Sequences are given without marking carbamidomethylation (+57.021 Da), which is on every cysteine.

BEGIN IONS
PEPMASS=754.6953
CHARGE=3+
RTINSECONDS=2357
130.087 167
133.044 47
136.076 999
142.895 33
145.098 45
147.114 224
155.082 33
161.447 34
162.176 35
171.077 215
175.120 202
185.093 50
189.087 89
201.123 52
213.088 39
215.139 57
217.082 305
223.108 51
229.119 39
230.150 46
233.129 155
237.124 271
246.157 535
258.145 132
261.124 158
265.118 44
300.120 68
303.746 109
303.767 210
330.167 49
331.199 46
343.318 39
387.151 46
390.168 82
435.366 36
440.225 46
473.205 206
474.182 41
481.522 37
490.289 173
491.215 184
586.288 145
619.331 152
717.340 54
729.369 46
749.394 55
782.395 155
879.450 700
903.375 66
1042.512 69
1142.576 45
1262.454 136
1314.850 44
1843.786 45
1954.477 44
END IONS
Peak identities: 147.114 y1 +K, 490.289 y4 +TIE, 619.331 y5 +E, 782.395 y6 +Y, 879.450 y7 +P, 440.225 y7++, 1042.512 y8 +Y, 217.082 b2 +TD, 330.167 b3 +I, 130.087 y1-NH3, 258.145 y2-H2O, 189.087 a2, 185.093 internal-SP, 201.123 internal-DI-CO, 215.139 internal-IT, 229.119 internal-DI, 230.150 internal-TK, 233.129 internal-YP-CO, 261.124 internal-YP, 300.120 internal-PSD, 331.199 internal-TTK, 387.151 internal-SPSD, 390.168 internal-PYE, 474.182 internal-PSDSS, 491.215 internal-PYET, 136.076 Y immonium
Leading candidate: TDITTKSPSDSSYPYETIEK [90%]
Precursor error: +2.4 ppm; Explained intensity: 60%; Bond coverage: 8 of 19; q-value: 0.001; Order not fixed by the main ion series: T1-D2, T4-S12, T17-E19

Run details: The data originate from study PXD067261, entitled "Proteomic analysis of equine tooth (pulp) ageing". Derived from Equus caballus. Recorded for this sample: material: dental pulp of cheek tooth; extract: guanidine hydrochloride extract. Digestion of the proteins employed trypsin. Measurements were performed with Q Exactive HF as the instrument.